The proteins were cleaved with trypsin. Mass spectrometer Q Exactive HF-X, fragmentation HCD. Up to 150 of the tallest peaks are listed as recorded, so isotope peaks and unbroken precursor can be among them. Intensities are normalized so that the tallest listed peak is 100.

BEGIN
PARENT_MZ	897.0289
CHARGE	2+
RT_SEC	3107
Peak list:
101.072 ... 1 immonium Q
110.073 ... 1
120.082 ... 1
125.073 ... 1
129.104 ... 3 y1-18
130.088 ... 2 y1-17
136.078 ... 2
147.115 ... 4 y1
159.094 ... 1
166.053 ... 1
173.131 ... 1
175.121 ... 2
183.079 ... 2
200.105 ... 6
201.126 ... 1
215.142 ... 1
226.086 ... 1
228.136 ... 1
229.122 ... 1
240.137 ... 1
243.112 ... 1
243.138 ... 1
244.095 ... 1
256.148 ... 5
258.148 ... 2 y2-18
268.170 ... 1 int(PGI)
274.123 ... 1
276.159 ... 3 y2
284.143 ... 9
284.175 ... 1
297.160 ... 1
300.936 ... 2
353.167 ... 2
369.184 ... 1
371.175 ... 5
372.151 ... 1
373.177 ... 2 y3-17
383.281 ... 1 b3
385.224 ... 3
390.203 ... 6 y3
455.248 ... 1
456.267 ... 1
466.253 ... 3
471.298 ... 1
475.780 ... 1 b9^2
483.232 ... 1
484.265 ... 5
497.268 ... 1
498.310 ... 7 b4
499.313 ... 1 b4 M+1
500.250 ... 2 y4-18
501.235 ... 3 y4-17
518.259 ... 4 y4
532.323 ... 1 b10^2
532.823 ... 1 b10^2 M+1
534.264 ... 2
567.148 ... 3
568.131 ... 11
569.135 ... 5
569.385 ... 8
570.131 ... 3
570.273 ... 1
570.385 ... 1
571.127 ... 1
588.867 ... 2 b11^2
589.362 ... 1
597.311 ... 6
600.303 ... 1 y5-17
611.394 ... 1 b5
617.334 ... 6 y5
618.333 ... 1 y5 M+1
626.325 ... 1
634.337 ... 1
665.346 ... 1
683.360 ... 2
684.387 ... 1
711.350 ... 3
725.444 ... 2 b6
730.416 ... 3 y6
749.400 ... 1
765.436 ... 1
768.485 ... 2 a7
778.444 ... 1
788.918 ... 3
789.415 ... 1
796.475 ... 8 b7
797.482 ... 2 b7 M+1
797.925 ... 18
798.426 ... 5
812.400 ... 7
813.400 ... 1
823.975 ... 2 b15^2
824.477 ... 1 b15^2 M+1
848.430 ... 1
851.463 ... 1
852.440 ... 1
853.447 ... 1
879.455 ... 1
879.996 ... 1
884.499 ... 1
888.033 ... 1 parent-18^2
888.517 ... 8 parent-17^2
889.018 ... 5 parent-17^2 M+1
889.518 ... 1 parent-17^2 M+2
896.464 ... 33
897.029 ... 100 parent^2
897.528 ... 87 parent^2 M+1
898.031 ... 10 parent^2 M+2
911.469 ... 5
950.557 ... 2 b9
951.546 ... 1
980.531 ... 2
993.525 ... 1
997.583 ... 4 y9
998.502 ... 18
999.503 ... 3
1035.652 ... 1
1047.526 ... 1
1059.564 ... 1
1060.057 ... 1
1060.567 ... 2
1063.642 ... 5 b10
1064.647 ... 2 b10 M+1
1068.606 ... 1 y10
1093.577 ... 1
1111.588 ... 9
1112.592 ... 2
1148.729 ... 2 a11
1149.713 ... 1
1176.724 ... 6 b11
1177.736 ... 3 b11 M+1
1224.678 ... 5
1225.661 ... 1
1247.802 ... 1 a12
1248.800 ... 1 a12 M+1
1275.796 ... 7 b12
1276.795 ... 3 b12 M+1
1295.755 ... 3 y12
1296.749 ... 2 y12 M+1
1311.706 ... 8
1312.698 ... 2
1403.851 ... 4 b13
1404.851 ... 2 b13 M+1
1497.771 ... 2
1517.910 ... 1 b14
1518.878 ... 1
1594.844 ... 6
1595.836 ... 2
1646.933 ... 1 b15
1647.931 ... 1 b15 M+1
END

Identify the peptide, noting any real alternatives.
RLLDLNAPGIIVQNEK
Match confidence: very strong, 99%
Runners-up: -
Another precursor seems to contribute: AQPWSLISVTNPDTHK, 2+, precursor 897.47. Ions: 200.105 b2, 284.175 y2, 297.160 b3, 385.224 y3, 570.273 b5, 597.311 y5, 683.360 b6, 711.350 y6, 812.400 y7, 911.469 y8, 998.502 y9, 1111.588 y10, 1224.678 y11, 1311.706 y12, 1594.844 y14